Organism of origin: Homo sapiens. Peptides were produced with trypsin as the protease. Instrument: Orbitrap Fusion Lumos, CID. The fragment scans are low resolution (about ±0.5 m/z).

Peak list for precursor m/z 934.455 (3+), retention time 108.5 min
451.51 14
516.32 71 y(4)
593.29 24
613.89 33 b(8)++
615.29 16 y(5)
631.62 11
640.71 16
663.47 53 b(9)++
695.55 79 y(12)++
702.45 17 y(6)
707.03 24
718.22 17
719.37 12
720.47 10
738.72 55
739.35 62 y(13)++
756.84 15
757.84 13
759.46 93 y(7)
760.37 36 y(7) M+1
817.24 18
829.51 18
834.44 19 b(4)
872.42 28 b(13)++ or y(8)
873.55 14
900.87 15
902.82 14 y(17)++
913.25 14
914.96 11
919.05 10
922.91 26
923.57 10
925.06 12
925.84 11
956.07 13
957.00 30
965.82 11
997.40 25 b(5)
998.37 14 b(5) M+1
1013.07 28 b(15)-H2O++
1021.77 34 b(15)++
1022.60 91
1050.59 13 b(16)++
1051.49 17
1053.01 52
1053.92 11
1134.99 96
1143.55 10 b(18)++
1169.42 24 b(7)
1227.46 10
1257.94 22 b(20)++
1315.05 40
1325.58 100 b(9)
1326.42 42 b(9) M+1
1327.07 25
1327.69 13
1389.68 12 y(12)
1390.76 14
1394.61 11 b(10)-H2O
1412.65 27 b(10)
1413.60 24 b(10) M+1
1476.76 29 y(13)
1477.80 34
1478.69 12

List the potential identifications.
* [+304.2071]-WDNNYGDGVSPM[+15.9949]SWIGSVDILR: 98%

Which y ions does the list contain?
y4, y5, y6, y7, y12, y13 and y17.

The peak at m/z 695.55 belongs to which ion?
You are looking at y(12)++ at m/z 695.55, which corresponds to the last 12 residues (PMSWIGSVDILR), charge 2+.